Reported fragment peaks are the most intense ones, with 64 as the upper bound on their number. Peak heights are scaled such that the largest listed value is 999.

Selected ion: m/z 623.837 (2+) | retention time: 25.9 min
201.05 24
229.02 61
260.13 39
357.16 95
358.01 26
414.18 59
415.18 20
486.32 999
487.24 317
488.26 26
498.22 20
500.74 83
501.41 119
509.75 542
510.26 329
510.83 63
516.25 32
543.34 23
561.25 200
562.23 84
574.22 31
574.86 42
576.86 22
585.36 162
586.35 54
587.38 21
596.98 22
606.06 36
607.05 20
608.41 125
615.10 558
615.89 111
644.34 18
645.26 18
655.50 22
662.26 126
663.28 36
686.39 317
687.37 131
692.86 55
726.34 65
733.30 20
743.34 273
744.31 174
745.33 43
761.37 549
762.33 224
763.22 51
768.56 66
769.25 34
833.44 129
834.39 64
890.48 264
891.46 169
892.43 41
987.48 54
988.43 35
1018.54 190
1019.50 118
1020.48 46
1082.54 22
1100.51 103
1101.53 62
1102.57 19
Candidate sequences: {"VEQGFTVPEIK": "high"}
PTMs: none | Elemental formula: C57H91N13O18 | Intensity explained: 79% | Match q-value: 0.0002 | Taxon: Homo sapiens | Neutral mass: 1245.659 Da | Cleavage: one end was not made by the enzyme
Matched peaks: 201.05 -> a2, 229.02 -> b2, 260.13 -> y2, 357.16 -> b3, 358.01 -> b3 isotope, 414.18 -> b4, 415.18 -> b4 isotope, 486.32 -> y4, 487.24 -> y4 isotope, 500.74 -> y9-H2O^2, 509.75 -> y9^2, 543.34 -> b5-H2O, 561.25 -> b5, 562.23 -> b5 isotope, 585.36 -> y5, 586.35 -> y5 isotope, 615.10 -> parent-H2O^2, 644.34 -> b6-H2O, 662.26 -> b6, 663.28 -> b6 isotope, 686.39 -> y6, 687.37 -> y6 isotope, 743.34 -> b7-H2O, 761.37 -> b7, 762.33 -> b7 isotope, 833.44 -> y7, 834.39 -> y7 isotope, 890.48 -> y8, 891.46 -> y8 isotope, 987.48 -> b9, 988.43 -> b9 isotope, 1018.54 -> y9, 1019.50 -> y9 isotope, 1082.54 -> b10-H2O, 1100.51 -> b10, 1101.53 -> b10 isotope

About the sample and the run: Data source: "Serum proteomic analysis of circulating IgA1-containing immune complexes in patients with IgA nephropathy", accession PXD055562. The sample was prepared from Homo sapiens. Proteins were proteolysed with trypsin. Which instrument? LTQ Orbitrap Velos. Fragments were measured at unit resolution, so match them within 0.5 m/z.